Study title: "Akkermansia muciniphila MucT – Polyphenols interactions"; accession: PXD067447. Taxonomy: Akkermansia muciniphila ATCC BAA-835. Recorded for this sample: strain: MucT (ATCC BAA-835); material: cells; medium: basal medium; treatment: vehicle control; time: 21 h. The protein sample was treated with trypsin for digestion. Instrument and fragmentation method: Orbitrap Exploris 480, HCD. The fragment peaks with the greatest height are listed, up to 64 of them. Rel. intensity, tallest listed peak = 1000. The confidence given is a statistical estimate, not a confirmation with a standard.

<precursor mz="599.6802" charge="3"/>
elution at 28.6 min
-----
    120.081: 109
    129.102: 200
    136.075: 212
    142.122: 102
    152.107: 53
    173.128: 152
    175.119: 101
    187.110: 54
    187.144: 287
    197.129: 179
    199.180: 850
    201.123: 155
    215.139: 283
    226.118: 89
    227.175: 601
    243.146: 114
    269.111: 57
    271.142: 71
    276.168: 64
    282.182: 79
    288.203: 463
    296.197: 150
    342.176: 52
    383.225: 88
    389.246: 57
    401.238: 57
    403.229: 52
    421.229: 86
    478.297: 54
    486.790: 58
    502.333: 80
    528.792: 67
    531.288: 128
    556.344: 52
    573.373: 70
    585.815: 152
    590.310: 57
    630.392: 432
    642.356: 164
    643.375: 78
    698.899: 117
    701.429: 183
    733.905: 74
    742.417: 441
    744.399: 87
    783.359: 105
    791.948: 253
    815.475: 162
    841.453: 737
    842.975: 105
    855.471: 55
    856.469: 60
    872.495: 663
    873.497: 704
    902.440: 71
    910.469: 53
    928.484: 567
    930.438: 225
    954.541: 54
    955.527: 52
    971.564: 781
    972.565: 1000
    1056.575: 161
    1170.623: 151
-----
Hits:
#1 LTVSLLNKSPNVQDLR: very high
Mods: none; Chemical formula: C78H137N23O25; Theoretical neutral mass: 1796.0156 Da; Error: +1.8 ppm; Bond coverage: 13 of 15; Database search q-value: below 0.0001; Protein: Membrane protein insertase YidC (yidC, B2URJ4); Protein's organism: Akkermansia muciniphila; Precursor neutral mass: 1796.019 Da; Residues whose order the peaks leave open: L1-T2, N11-V12
Fragment assignments: 175.12 is y(1), 187.14 is a(2), 197.13 is b(2)-H2O, 215.14 is b(2), 288.20 is y(2), 296.20 is b(3)-H2O, 342.18 is internal NVQ, 383.23 is b(4)-H2O, 401.24 is b(4), 403.23 is y(3), 421.23 is y(7)^2, 528.79 is y(9)^2, 531.29 is y(4), 585.82 is y(10)^2, 642.36 is y(11)^2, 698.90 is y(12)^2, 733.91 is y(13)-NH3^2, 742.42 is y(13)^2, 744.40 is y(6), 791.95 is y(14)^2, 841.45 is y(7), 910.47 is y(8)-H2O, 928.48 is y(8), 1056.58 is y(9), 1170.62 is y(10)
Likely also present: LIVGNAGALITR, charge 2, m/z 599.37; its peaks: 227.18 is b(2), 276.17 is y(2), 502.33 is y(4), 573.37 is y(5), 630.39 is y(6), 701.43 is y(7), 815.48 is y(8), 872.50 is y(9), 971.56 is y(10)